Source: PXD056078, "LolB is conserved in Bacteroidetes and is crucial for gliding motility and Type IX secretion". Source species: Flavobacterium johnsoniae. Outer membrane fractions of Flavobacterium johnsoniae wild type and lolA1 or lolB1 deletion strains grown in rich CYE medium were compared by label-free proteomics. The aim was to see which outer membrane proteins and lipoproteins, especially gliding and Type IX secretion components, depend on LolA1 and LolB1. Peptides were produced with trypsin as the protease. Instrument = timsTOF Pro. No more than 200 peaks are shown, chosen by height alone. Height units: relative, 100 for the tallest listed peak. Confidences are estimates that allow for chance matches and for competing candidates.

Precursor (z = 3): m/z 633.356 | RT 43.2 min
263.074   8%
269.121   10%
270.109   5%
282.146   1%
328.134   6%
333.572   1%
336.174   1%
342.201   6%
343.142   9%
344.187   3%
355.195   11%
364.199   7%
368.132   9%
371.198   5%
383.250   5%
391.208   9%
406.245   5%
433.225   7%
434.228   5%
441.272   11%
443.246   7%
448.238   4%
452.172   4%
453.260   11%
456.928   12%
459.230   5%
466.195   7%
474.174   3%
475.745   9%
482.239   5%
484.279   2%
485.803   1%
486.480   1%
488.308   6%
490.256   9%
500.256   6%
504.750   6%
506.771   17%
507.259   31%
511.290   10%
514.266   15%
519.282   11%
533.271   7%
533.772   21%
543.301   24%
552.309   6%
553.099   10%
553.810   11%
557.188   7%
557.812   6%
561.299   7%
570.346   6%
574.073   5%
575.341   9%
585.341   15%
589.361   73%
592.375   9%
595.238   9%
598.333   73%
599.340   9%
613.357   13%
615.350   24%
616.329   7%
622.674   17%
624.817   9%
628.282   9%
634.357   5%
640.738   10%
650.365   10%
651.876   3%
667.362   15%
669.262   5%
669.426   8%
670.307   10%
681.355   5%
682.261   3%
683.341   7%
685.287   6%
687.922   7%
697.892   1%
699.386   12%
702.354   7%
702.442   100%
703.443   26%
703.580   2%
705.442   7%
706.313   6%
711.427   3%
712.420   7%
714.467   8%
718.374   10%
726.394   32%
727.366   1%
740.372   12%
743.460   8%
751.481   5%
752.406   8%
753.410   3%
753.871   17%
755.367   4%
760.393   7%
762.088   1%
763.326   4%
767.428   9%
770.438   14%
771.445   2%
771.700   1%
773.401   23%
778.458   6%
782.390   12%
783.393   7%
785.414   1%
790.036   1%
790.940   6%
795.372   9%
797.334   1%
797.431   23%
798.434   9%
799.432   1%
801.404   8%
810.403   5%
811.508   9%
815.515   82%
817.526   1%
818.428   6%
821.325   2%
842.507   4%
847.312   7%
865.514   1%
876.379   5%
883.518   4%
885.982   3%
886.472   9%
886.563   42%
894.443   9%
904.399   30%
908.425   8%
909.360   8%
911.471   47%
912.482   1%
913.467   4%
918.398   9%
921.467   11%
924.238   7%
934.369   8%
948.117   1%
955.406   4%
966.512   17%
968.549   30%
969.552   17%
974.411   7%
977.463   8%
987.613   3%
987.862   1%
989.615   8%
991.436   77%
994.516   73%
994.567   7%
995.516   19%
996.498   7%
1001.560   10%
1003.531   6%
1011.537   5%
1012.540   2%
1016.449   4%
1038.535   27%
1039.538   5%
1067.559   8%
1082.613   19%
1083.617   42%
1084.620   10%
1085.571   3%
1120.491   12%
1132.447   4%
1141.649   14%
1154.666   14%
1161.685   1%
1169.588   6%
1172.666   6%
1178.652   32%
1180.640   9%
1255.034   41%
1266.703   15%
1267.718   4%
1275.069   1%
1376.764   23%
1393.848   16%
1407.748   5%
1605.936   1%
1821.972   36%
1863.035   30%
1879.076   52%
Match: RQVDVQANTAILTELVK
Estimated confidence: 0.90
Other candidates: none close
Modifications: none
Matched intensity: 26%
Cleavages seen: 8 of 16
Order not fixed by the main ion series: R1-V5, A10-I11, E14-K17
Identified fragments:
ion	m/z
internal ELV	342.20
b(4)-NH3	482.24
y(9)-NH3 2+	485.80
y(4)	488.31
b(9) 2+	506.77
b(10)-H2O 2+	533.27
b(10)-NH3 2+	533.77
y(5)	589.36
b(5)	598.33
b(5) iso1	599.34
y(6)	702.44
y(6) iso1	703.44
b(6)	726.39
b(7)	797.43
b(7) iso1	798.43
b(7) iso2	799.43
y(8)	886.56
b(8)-NH3	894.44
b(8)	911.47
b(8) iso1	912.48
y(9)	987.61
b(9)-H2O	994.52
b(9)-H2O iso1	995.52